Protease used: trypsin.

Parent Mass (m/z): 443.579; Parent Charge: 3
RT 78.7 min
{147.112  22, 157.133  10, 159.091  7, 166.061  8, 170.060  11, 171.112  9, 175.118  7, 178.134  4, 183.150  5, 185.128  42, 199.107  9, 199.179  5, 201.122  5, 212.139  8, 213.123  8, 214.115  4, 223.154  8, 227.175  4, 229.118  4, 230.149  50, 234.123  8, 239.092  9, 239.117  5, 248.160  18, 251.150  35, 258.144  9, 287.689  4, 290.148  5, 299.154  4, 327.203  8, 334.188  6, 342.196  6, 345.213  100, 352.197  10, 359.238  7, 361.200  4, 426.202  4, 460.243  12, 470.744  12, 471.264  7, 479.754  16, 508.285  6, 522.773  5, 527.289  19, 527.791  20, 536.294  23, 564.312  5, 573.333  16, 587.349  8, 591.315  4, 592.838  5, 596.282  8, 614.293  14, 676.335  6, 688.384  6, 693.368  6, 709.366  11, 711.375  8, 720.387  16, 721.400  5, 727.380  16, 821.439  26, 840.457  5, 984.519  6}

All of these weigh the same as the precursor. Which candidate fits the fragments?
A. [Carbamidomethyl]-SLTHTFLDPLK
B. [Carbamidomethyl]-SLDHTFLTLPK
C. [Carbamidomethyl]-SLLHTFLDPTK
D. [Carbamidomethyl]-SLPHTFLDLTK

The answer is [Carbamidomethyl]-SLLHTFLDPTK, option C. Matched b and y ions: 5 for A, 4 for B, 13 for C and 5 for D.

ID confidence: highly likely
Annotated peaks: 147.11 -> y1, 171.11 -> int. PT-CO, 199.11 -> int. PT, 199.18 -> int. LL-CO, 201.12 -> int. LD-CO, 223.15 -> int. LH-CO, 227.18 -> int. LL, 229.12 -> int. LD, 230.15 -> a2, 248.16 -> y2, 251.15 -> int. LH, 258.14 -> b2, 327.20 -> y3-H2O, 334.19 -> int. LHT-H2O, 345.21 -> y3, 352.20 -> int. LHT, 460.24 -> y4, 470.74 -> y8-H2O 2+, 479.75 -> y8 2+, 508.29 -> b4, 527.29 -> y9-H2O 2+, 527.79 -> y9-H2O 2+ 13C, 536.29 -> y9 2+, 573.33 -> y5, 591.32 -> b5-H2O, 592.84 -> y10 2+, 720.39 -> y6, 821.44 -> y7, 984.52 -> b8